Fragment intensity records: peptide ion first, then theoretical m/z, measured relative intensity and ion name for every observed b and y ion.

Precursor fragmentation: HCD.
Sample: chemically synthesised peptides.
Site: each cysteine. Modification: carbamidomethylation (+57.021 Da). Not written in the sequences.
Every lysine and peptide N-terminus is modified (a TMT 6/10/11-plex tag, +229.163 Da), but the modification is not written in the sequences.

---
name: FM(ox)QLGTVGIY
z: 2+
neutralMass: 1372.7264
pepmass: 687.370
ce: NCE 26
data:
  182.081: 10  # y1
  295.165: 6  # y2
  352.187: 3  # y3
  451.255: 2  # y4
  652.333: 5  # b3
  765.417: 12  # b4
  822.438: 10  # b5
  923.486: 31  # b6
  1022.554: 29  # b7
  1079.576: 100  # b8
  1192.660: 6  # b9

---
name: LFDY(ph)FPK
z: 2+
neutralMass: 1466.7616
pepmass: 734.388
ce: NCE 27
data:
  343.254: 66  # b1
  376.276: 11  # y1
  473.328: 51  # y2
  490.323: 30  # b2
  563.265: 4  # y6²⁺
  605.350: 100  # b3
  620.397: 13  # y3
  848.379: 12  # b4
  863.427: 74  # y4
  978.453: 21  # y5
  995.448: 28  # b5
  1092.500: 3  # b6
  1125.522: 50  # y6

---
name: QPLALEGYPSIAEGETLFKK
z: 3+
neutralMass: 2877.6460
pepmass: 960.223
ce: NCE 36
data:
  358.229: 100  # b1
  367.270: 7  # y2²⁺
  376.276: 29  # y1
  440.805: 5  # y3²⁺
  455.282: 7  # b2
  497.347: 7  # y4²⁺
  547.871: 17  # y5²⁺
  568.366: 21  # b3
  612.392: 7  # y6²⁺
  639.403: 45  # b4
  640.903: 26  # y7²⁺
  705.424: 10  # y8²⁺
  733.534: 19  # y2
  740.942: 14  # y9²⁺
  752.487: 26  # b5
  797.484: 7  # y10²⁺
  880.602: 29  # y3
  881.529: 31  # b6
  889.527: 74  # y12²⁺
  938.551: 60  # b7
  971.059: 10  # y13²⁺
  993.686: 14  # y4
  999.569: 21  # y14²⁺
  1064.091: 12  # y15²⁺
  1094.734: 19  # y5
  1101.614: 62  # b8
  1120.633: 10  # y16²⁺
  1156.151: 7  # y17²⁺
  1223.776: 7  # y6
  1252.196: 7  # b19²⁺
  1261.219: 29  # y19²⁺
  1280.798: 31  # y7
  1285.699: 7  # b10
  1398.783: 5  # b11
  1409.840: 19  # y8
  1480.878: 31  # y9
  1593.962: 5  # y10
  1680.994: 5  # y11
  1778.046: 21  # y12

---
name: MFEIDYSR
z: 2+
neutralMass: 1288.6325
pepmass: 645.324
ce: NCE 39
data:
  175.119: 40  # y1
  262.151: 6  # y2
  361.211: 29  # b1
  425.214: 100  # y3
  508.279: 17  # b2
  540.241: 5  # y4
  637.322: 52  # b3
  653.325: 14  # y5
  750.406: 11  # b4
  782.368: 5  # y6
  865.433: 78  # b5
  929.436: 15  # y7
  1028.496: 5  # b6

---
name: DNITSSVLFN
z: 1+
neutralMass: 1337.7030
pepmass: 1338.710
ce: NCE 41
data:
  345.197: 66  # b1
  459.240: 100  # b2
  572.324: 42  # b3
  673.372: 38  # b4
  760.404: 34  # b5
  847.436: 26  # b6
  946.504: 4  # b7

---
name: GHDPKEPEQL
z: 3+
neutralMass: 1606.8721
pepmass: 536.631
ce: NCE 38
data:
  132.102: 5  # y1
  212.629: 13  # b2²⁺
  260.160: 7  # y2
  270.142: 23  # b3²⁺
  287.192: 5  # b1
  318.669: 3  # b4²⁺
  424.251: 14  # b2
  486.256: 8  # y4
  497.298: 31  # b5²⁺
  535.308: 1  # y7²⁺
  539.278: 65  # b3
  561.819: 100  # b6²⁺
  610.345: 2  # b7²⁺
  674.867: 33  # b8²⁺
  738.896: 6  # b9²⁺
  1069.609: 2  # y7

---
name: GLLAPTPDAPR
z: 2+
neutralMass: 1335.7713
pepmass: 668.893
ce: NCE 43
data:
  175.119: 42  # y1
  272.172: 23  # y2
  278.148: 1  # y5²⁺
  287.192: 42  # b1
  343.209: 100  # y3
  400.276: 64  # b2
  458.236: 1  # y4
  513.360: 56  # b3
  555.289: 7  # y5
  584.397: 49  # b4
  656.336: 1  # y6
  681.450: 2  # b5
  753.389: 7  # y7
  782.497: 6  # b6
  824.426: 6  # y8
  937.510: 4  # y9
  994.577: 3  # b8
  1050.594: 1  # y10